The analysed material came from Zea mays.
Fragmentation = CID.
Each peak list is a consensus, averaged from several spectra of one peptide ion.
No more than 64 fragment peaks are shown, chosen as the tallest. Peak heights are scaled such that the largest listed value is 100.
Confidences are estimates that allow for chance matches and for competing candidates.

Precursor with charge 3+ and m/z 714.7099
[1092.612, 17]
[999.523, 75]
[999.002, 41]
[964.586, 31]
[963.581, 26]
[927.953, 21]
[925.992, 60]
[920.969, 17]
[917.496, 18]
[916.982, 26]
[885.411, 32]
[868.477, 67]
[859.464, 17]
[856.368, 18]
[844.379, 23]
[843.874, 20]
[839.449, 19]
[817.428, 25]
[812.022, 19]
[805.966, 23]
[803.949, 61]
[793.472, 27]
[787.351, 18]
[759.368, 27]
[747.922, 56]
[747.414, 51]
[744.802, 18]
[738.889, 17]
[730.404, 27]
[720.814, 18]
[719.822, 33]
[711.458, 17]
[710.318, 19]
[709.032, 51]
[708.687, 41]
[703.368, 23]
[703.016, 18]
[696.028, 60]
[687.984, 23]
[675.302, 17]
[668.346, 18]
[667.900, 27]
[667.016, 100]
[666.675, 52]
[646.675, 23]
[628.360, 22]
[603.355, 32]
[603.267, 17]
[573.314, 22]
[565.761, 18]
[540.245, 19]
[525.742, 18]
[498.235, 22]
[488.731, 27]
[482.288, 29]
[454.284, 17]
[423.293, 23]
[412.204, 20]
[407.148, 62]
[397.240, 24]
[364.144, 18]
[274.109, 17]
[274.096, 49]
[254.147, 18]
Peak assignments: 793.472 [y6] | 397.240 [y6^2+] | 963.581 [y8] | 482.288 [y8^2+] | 1092.612 [y9] | 603.355 [y10^2+] | 747.414 [y12^2+] | 803.949 [y13^2+] | 868.477 [y14^2+] | 925.992 [y15^2+] | 999.523 [y16^2+] | 666.675 [y16^3+] | 407.148 [b4] | 525.742 [b9^2+] | 885.411 [b15^2+] | 738.889 [y12-NH3^2+] | 859.464 [y14-H2O^2+] | 916.982 [y15-H2O^2+] | 274.109 [b3-H2O] | 708.687 [parent-H2O^3+] | 709.032 [parent-NH3^3+] | 667.016 [y16^3+ iso1] | 747.922 [y12^2+ iso1] | 917.496 [y15-H2O^2+ iso1] | 964.586 [y8 iso1]
Candidate: GSFDEIC(+57.02)KLEGLKEYILK 0.99
Modified residues: carbamidomethylation on C7
Chemical formula: C97H156N22O30S
Calculated mass: 2141.1078 Da
Share of listed intensity explained: 53%
Order taken from the database: G1-S2, C7-K8, G11-L12, K13-Y15, I16-K18